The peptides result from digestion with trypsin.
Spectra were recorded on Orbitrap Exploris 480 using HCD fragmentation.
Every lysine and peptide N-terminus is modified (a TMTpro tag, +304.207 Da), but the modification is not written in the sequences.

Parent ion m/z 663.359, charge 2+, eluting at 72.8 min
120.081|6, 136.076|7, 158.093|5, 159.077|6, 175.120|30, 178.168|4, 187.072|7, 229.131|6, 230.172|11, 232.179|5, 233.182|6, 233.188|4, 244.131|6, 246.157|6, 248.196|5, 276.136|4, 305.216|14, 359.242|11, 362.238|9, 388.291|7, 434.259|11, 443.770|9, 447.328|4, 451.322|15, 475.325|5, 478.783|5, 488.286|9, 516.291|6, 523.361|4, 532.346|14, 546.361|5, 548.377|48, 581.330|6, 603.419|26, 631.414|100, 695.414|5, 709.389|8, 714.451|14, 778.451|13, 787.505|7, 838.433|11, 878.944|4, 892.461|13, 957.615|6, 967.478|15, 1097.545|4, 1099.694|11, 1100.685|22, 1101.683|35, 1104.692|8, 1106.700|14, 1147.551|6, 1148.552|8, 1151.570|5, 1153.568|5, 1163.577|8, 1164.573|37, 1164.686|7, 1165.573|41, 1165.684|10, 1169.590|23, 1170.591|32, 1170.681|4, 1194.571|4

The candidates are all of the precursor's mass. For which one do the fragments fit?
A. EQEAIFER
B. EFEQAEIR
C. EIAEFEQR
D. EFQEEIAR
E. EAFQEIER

Option D. The number of matched b and y ions is 4 for A, 7 for B, 4 for C, 10 for D and 4 for E.

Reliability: 99%
Labelled peaks: 175.120 (y_1); 967.478 (b_5); 305.216 (whole tag); 892.461 (y_7); 434.259 (b_1); 359.242 (y_3); 838.433 (b_4); 488.286 (y_4); 709.389 (b_3); 120.081 (immonium F); 581.330 (b_2); 229.131 (y_2-NH3); 246.157 (y_2); 158.093 (y_1-NH3)
Likely interfering peptide: GLGVM(ox)PK (2+, m/z 663.41): 451.322 (y_1); 475.325 (b_2); 532.346 (b_3); 548.377 (y_2); 631.414 (b_4); 695.414 (y_3); 778.451 (b_5)